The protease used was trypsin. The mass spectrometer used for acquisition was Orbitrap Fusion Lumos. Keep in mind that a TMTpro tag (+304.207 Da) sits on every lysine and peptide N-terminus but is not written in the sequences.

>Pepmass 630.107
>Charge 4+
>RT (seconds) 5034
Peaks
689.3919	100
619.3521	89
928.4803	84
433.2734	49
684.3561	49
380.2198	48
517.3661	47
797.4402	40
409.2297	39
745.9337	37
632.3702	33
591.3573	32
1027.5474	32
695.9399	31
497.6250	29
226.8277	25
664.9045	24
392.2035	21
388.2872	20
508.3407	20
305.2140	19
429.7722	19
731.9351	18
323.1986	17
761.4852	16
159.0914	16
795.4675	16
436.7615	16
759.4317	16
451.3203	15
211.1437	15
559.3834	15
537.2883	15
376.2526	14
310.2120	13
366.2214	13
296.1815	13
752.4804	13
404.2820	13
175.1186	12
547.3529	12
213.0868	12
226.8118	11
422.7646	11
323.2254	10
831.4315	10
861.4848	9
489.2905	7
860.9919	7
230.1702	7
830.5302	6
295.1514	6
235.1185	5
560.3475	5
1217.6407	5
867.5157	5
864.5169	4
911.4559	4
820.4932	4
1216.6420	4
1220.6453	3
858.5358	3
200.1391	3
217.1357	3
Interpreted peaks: 175.12: y1 | 409.23: y3 | 537.29: y4 | 684.36: y5 | 797.44: y6 | 928.48: y7 | 1027.55: y8 | 376.25: b1 | 433.27: b2 | 619.35: b3 | 831.43: b5 | 632.37: b6^2 | 689.39: b7^2 | 745.93: b8^2 | 795.47: b9^2 | 860.99: b10^2 | 295.15: y2-17 | 392.20: y3-17 | 911.46: y7-17 | 591.36: a3 | 213.09: int PD | 235.12: int PH | 547.35: int KN | 759.43: int PDKN | 159.09: Imm-W | 305.21: intact tag
Top candidate: AGWPDKNLVMLFQPHR, very strong
Chemical formula: C104[13C]14H183N27[15N]4O27S
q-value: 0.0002
Order taken from the database: P4-D5, P14-H15